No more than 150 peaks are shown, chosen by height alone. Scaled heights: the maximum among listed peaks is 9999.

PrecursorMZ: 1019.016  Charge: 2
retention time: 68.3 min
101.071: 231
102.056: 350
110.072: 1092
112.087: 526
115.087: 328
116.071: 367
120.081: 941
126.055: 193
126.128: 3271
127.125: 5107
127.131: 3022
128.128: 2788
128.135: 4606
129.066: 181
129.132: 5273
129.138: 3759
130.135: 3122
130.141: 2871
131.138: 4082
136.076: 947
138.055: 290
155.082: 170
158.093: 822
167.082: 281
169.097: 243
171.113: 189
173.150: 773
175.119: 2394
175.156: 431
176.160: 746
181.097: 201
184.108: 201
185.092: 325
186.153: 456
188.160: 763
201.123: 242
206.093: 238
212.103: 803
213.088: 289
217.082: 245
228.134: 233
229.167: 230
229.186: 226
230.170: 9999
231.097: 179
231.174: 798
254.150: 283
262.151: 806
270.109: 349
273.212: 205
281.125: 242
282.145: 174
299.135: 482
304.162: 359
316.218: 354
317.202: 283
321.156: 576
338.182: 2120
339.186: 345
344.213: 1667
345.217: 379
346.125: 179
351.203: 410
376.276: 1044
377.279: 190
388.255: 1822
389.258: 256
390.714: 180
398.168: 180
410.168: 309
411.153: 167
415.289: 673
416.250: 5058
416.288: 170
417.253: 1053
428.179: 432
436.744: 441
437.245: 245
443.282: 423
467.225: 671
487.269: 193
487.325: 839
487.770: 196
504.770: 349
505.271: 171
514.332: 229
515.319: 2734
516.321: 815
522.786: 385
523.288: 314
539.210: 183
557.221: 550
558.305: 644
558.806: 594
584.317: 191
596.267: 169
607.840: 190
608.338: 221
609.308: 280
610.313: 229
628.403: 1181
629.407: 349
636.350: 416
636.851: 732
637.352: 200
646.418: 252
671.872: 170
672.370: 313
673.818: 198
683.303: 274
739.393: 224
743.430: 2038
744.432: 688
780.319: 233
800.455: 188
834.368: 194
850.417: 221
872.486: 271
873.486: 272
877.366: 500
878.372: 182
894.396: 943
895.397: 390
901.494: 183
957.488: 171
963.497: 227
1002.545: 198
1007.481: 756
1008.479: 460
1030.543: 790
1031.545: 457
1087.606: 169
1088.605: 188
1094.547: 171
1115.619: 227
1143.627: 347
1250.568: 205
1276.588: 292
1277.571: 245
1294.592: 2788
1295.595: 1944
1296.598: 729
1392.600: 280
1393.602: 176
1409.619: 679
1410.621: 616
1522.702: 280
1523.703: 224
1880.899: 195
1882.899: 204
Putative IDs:
1. [TMT6plex]-WVLN[Deamidated]GTELPNSEEYR, probability 99%
Modified residues: a TMT 6/10/11-plex tag on the N-terminus and deamidation on N4
Molecular formula: C88[13C]4H138N21[15N]O30
Share of listed intensity explained: 77%
Bonds covered: 13 of 14
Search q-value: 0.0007
Source protein: Titin (Ttn, A2ASS6)
Organism: Mus musculus
Precursor neutral mass: 2036.017 Da
Order taken from the database: P9-N10
Assignments: 102.056 E immonium; 112.087 R-NH3 immonium; 126.128 tag reporter; 127.125 tag reporter; 127.131 tag reporter; 128.128 tag reporter; 128.135 tag reporter; 129.132 tag reporter; 129.138 tag reporter; 130.135 tag reporter; 130.141 tag reporter; 131.138 tag reporter; 136.076 Y immonium; 158.093 y(1)-NH3; 175.119 y(1); 184.108 PN-CO internal; 212.103 PN internal; 213.088 TE-H2O internal; 217.082 SE internal; 230.170 cleaved tag; 231.097 TE internal; 231.174 cleaved tag iso1; 281.125 PNS-H2O internal; 299.135 PNS internal; 321.156 y(2)-NH3; 338.182 y(2); 339.186 y(2) iso1; 346.125 SEE internal; 388.255 a(1); 389.258 a(1) iso1; 416.250 b(1); 417.253 b(1) iso1; 428.179 PNSE internal; 467.225 y(3); 487.325 a(2); 515.319 b(2); 516.321 b(2) iso1; 557.221 PNSEE internal; 596.267 y(4); 628.403 b(3); 629.407 b(3) iso1; 683.303 y(5); 743.430 b(4); 744.432 b(4) iso1; 780.319 y(6)-NH3; 800.455 b(5); 877.366 y(7)-NH3; 878.372 y(7)-NH3 iso1; 894.396 y(7); 895.397 y(7) iso1; 901.494 b(6); 1002.545 a(7); 1007.481 y(8); 1008.479 y(8) iso1; 1030.543 b(7); 1031.545 b(7) iso1; 1143.627 b(8); 1276.588 y(11)-H2O; 1277.571 y(11)-NH3; 1294.592 y(11); 1295.595 y(11) iso1; 1296.598 y(11) iso2; 1392.600 y(12)-NH3; 1393.602 y(12)-NH3 iso1; 1409.619 y(12); 1410.621 y(12) iso1; 1522.702 y(13); 1523.703 y(13) iso1

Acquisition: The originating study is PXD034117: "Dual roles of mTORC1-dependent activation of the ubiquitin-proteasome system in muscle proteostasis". organism=Mus musculus. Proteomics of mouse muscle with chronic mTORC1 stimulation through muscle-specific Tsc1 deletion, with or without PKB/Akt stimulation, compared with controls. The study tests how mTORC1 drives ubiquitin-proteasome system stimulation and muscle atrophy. The sample: material: skeletal muscle. Digested with trypsin. Mass spectrometer used: Q Exactive HF.